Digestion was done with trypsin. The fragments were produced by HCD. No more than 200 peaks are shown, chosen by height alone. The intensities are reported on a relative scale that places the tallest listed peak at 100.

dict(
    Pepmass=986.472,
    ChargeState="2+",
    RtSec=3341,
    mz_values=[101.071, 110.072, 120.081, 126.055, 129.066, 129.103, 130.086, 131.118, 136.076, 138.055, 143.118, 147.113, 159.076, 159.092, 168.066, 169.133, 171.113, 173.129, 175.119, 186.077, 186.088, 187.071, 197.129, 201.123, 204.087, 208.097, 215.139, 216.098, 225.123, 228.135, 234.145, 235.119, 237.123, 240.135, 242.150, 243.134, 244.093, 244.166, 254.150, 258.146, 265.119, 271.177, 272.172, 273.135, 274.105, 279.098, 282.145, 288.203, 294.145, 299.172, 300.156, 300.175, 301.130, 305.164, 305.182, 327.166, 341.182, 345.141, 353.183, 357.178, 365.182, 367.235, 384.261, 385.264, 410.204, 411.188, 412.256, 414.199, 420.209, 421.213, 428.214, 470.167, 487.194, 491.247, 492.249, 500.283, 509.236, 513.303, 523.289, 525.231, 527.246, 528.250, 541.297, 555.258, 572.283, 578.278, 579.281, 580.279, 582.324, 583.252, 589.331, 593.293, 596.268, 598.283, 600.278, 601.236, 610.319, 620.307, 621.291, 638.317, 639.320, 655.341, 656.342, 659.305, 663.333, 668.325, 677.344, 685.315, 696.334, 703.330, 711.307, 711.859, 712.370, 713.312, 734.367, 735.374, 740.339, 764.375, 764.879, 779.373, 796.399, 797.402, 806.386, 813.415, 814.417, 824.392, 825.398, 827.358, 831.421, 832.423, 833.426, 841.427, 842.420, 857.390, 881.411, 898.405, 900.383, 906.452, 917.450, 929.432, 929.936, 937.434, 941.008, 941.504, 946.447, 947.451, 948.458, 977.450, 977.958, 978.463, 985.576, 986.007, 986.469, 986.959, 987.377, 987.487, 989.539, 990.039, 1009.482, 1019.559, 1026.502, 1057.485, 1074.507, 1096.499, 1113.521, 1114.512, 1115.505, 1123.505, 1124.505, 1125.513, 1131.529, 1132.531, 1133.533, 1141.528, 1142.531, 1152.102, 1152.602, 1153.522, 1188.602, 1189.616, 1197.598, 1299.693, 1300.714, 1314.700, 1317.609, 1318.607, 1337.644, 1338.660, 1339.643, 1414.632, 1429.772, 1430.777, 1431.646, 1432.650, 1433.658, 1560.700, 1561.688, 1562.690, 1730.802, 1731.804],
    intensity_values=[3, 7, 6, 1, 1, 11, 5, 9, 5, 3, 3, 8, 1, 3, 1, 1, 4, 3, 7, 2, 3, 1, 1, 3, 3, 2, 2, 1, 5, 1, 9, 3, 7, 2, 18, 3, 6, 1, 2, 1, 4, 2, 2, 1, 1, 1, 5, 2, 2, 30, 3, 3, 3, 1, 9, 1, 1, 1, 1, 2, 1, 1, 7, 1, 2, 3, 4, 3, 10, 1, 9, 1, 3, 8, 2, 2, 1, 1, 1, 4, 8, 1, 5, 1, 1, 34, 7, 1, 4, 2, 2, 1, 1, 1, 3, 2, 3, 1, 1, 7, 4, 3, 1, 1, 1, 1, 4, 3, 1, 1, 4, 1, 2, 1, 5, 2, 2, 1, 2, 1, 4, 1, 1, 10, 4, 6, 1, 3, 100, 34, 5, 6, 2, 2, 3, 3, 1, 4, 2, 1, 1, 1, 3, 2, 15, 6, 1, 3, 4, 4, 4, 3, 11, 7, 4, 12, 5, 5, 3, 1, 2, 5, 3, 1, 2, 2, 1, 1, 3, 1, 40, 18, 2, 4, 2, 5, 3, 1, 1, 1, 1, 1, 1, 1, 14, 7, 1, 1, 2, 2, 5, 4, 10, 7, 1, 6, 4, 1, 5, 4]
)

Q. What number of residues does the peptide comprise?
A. The peptide is 19 residues long.

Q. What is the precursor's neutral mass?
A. Multiplying (m/z − 1.00728) by 2 gives a neutral mass of 1970.929 Da.

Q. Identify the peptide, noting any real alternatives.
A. LQGLENWGQDPGVSAN[Deamidated]ASK
Estimated confidence: 0.99

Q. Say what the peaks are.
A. 101.071 -> imm(Q), 129.103 -> y1-H2O, 130.086 -> y1-NH3, 143.118 -> GL-CO internal, 147.113 -> y1, 159.076 -> SA internal, 159.092 -> imm(W), 171.113 -> GL internal, 186.088 -> QG internal, 187.071 -> AN[Deamidated] internal, 215.139 -> LE-CO internal, 216.098 -> EN-CO internal, 225.123 -> b2-NH3, 234.145 -> y2, 240.135 -> VSA-H2O internal, 242.150 -> b2, 243.134 -> LE internal, 244.093 -> EN internal, 254.150 -> PGV internal, 258.146 -> VSA internal, 271.177 -> a3, 273.135 -> NW-CO internal, 274.105 -> SAN[Deamidated] internal, 282.145 -> b3-NH3, 299.172 -> b3, 300.156 -> GLE internal, 300.175 -> b3 isotope, 301.130 -> NW internal, 305.182 -> y3, 341.182 -> PGVS internal, 345.141 -> SAN[Deamidated]A internal, 357.178 -> LEN internal, 384.261 -> a4, 385.264 -> a4 isotope, 412.256 -> b4, 414.199 -> GLEN internal, 420.209 -> y4, 421.213 -> y4 isotope, 428.214 -> QGLE internal, 487.194 -> ENWG internal, 491.247 -> y5, 492.249 -> y5 isotope, 513.303 -> a5, 523.289 -> b5-H2O, 527.246 -> PGVSAN[Deamidated] internal, 528.250 -> PGVSAN[Deamidated] internal isotope, 541.297 -> b5, 578.278 -> y6, 579.281 -> y6 isotope, 580.279 -> y6 2nd isotope, 638.317 -> b6-NH3, 639.320 -> b6-NH3 isotope, 655.341 -> b6, 656.342 -> b6 isotope, 659.305 -> y13++, 677.344 -> y7, 734.367 -> y8, 735.374 -> y8 isotope, 813.415 -> y9-H2O, 814.417 -> y9-H2O isotope, 824.392 -> b7-NH3, 825.398 -> b7-NH3 isotope, 831.421 -> y9, 832.423 -> y9 isotope, 833.426 -> y9 2nd isotope, 841.427 -> b7, 857.390 -> y17-NH3++, 881.411 -> b8-NH3, 946.447 -> y10, 947.451 -> y10 isotope, 948.458 -> y10 2nd isotope, 986.469 -> prec++, 1009.482 -> b9-NH3, 1026.502 -> b9, 1057.485 -> y11-NH3, 1074.507 -> y11, 1113.521 -> y12-H2O, 1124.505 -> b10-NH3, 1125.513 -> b10-NH3 isotope, 1131.529 -> y12, 1132.531 -> y12 isotope, 1133.533 -> y12 2nd isotope, 1141.528 -> b10, 1142.531 -> b10 isotope, 1317.609 -> y13, 1318.607 -> y13 isotope, 1414.632 -> y14-NH3, 1431.646 -> y14, 1432.650 -> y14 isotope, 1433.658 -> y14 2nd isotope, 1560.700 -> y15, 1730.802 -> y17, 1731.804 -> y17 isotope

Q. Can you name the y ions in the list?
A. y1, y2, y3, y4, y5, y6, y7, y8, y9, y10, y11, y12, y13, y14, y15 and y17.

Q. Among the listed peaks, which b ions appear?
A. b2, b3, b4, b5, b6, b7, b9 and b10.

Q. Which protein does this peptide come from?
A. Pre-B-cell leukemia transcription factor-interacting protein 1 (PBXIP1, Q96AQ6), residues 440 to 458.

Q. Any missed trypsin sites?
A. None were missed.